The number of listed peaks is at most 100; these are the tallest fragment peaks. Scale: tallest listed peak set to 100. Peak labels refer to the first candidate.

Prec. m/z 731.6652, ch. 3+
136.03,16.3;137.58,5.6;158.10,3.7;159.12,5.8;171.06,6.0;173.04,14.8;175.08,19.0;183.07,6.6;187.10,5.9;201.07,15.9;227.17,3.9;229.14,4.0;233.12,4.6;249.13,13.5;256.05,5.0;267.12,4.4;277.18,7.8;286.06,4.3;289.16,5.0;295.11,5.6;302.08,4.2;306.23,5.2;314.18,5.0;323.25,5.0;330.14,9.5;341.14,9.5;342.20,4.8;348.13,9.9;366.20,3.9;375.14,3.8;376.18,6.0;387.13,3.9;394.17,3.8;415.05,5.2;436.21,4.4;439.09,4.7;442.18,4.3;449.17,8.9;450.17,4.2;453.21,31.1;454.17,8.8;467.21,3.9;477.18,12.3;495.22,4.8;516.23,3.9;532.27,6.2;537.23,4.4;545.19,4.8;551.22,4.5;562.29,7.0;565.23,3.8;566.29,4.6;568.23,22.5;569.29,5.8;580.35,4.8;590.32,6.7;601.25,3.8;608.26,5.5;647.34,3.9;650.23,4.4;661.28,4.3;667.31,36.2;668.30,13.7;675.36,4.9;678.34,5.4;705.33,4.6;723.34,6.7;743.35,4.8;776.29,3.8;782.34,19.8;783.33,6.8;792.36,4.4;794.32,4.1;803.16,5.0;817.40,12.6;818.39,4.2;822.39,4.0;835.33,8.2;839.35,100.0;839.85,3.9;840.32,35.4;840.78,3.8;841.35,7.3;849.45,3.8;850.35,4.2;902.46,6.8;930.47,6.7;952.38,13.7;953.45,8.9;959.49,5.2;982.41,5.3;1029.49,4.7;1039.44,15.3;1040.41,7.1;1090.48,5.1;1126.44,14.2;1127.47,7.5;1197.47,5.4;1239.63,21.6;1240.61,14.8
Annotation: {"175.08": "y1 +R", "306.23": "y2 +M", "453.21": "y3 +F", "568.23": "y4 +D", "667.31": "y5 +V", "782.34": "y6 +D", "839.35": "y7 +G", "952.38": "y8 +L", "1039.44": "y9 +S", "1126.44": "y10 +S", "1197.47": "y11 +A", "201.07": "b2 +EA", "348.13": "b3 +F", "495.22": "b4 +F", "608.26": "b5 +L", "723.34": "b6 +D", "794.32": "b7 +A", "158.10": "y1-NH3", "289.16": "y2-NH3", "436.21": "y3-NH3", "551.22": "y4-NH3", "650.23": "y5-NH3", "183.07": "b2-H2O", "330.14": "b3-H2O", "477.18": "b4-H2O", "705.33": "b6-H2O", "776.29": "b7-H2O", "173.04": "a2", "454.17": "y3 13C", "569.29": "y4 13C", "668.30": "y5 13C", "783.33": "y6 13C", "953.45": "y8 13C", "1040.41": "y9 13C", "1127.47": "y10 13C"}
Hits: {"EAFFLDADSASSLGDVDFMR": "very strong, 99%"}
Elemental formula: C96H141N23O34S | Precursor error: +0.3 ppm | From protein: Uncharacterized protein (Tery_4773, Q10VJ8) | Location: 19-38

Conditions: Organism of origin: Trichodesmium erythraeum IMS101. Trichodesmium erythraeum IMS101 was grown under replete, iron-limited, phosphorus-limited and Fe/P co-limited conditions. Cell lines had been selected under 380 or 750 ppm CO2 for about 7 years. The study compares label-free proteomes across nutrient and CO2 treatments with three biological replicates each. The sample: strain: IMS101. Proteolysis: trypsin. The peptides were measured on Orbitrap Fusion. Fragment masses are of low resolution, good to about 0.5 m/z.